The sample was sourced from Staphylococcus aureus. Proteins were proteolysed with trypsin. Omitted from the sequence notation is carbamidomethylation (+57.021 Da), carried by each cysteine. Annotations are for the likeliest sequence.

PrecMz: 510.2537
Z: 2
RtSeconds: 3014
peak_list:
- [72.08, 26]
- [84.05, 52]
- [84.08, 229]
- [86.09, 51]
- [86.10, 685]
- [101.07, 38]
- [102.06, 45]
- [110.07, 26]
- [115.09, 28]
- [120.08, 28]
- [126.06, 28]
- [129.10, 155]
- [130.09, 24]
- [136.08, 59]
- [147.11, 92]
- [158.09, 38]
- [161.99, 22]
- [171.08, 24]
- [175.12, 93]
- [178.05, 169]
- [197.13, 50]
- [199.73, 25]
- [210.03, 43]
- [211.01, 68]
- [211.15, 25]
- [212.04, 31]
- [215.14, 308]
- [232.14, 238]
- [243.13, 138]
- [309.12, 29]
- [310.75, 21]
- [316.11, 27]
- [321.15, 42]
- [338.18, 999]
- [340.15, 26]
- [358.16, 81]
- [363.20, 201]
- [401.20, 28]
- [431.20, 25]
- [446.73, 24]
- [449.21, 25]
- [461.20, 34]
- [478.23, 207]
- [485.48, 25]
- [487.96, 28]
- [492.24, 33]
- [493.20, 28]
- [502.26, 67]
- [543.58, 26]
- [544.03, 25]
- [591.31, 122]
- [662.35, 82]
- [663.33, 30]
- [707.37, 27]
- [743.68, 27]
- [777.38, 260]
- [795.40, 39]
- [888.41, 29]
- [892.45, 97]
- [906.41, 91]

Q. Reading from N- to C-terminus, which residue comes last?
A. Arginine (R)

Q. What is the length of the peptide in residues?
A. Length: 9 residues.

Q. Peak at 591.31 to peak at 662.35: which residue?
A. Subtraction gives 71.04, which matches the residue mass of alanine (A) (71.04).

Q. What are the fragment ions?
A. 175.12 = y1 +R, 363.20 = y3 +ST, 478.23 = y4 +N[Deamidated], 591.31 = y5 +L, 662.35 = y6 +A, 777.38 = y7 +D, 906.41 = y8 +E, 243.13 = b2 +IE, 358.16 = b3 +D, 158.09 = y1-NH3, 461.20 = y4-NH3, 888.41 = y8-H2O, 340.15 = b3-H2O, 215.14 = a2, 316.11 = int(EDA), 84.05 = Imm-E-H2O, 86.10 = Imm-L/I, 102.06 = Imm-E

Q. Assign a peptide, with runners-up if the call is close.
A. IEDALN[Deamidated]STR [0.99]

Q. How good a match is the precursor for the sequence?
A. m/z calculated: 510.2538. Resulting error: -0.3 ppm.

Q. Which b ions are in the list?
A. b2 and b3.

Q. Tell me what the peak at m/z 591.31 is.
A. It is y5 at m/z 591.31: the last 5 residues (LNSTR), charge 1+.

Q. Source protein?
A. Chaperonin GroEL (groEL, Q08854), residues 395 to 403; it is shared, with other genes numbering 4.